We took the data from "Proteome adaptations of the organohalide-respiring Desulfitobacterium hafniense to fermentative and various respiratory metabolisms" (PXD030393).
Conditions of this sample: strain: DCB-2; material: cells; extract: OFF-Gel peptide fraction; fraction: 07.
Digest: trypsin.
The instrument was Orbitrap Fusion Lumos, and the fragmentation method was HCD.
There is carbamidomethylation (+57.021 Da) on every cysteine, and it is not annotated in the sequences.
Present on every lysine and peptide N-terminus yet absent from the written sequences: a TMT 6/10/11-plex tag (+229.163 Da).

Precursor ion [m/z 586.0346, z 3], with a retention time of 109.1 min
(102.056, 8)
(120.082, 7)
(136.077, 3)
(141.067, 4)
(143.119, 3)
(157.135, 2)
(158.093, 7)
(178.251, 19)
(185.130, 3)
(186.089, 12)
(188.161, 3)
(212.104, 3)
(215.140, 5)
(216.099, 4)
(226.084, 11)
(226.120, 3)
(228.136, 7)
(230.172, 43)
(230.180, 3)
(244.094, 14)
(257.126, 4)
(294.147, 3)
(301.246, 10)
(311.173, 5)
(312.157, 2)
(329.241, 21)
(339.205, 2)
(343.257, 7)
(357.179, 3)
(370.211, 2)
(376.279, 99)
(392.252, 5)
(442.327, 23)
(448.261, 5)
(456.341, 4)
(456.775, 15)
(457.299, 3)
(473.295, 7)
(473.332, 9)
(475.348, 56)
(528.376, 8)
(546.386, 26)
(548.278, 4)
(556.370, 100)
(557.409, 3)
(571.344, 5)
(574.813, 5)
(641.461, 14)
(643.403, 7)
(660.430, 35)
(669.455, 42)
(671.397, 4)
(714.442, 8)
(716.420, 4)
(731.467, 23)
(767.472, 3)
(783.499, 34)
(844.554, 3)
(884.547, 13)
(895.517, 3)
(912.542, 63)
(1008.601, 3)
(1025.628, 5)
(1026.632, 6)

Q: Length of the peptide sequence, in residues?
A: Peptide length = 12 residues.

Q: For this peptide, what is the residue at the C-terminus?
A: Lysine, written K.

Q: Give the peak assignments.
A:
  376.279 y(1)
  475.348 y(2)
  546.386 y(3)
  660.430 y(4)
  731.467 y(5)
  844.554 y(6)
  329.241 b(1)
  442.327 b(2)
  556.370 b(3)
  669.455 b(4)
  783.499 b(5)
  912.542 b(6)
  1025.628 b(7)
  643.403 y(4)-NH3
  714.442 y(5)-NH3
  895.517 b(6)-NH3
  1008.601 b(7)-NH3
  301.246 a(1)
  528.376 a(3)
  641.461 a(4)
  884.547 a(6)
  157.135 LA-CO internal
  158.093 AN-CO internal
  185.130 LA internal
  186.089 AN internal
  216.099 NE-CO internal
  226.084 NE-H2O internal
  228.136 LN internal
  244.094 NE internal
  257.126 ANA internal
  357.179 INE internal
  370.211 LANA internal
  102.056 imm(E)
  230.172 cleaved tag
  1026.632 b(7) M+1

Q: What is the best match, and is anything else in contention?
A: {"VLNINELANAVK": "almost certain"}

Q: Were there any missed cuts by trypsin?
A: No site was missed.

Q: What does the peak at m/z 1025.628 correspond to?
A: m/z 1025.628 = b(7); the first 7 residues (VLNINEL), charge 1+.

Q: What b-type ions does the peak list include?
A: b1, b2, b3, b4, b5, b6 and b7.